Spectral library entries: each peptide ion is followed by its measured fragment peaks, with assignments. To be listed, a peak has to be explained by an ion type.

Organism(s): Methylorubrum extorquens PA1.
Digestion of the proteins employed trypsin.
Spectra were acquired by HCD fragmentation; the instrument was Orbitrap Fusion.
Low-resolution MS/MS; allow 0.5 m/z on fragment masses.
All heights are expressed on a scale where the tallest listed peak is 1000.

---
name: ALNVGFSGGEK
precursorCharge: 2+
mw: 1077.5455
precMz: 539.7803
peakList:
  129.2: 29  # y1-H2O
  157.1: 674  # a2
  185.2: 360  # b2
  299.1: 564  # b3
  370.1: 83  # a4
  390.2: 123  # y4
  398.2: 40  # b4
  477.3: 136  # y5
  478.4: 26  # y5 13C
  624.3: 187  # y6
  625.3: 45  # y6 13C
  663.4: 24  # y7-H2O
  681.3: 1000  # y7
  682.4: 243  # y7 13C
  780.5: 220  # y8
  781.6: 58  # y8 13C
  877.5: 116  # y9-NH3
  878.3: 20  # y9-NH3 13C
  894.5: 396  # y9
  895.5: 97  # y9 13C
Confidence: 0.99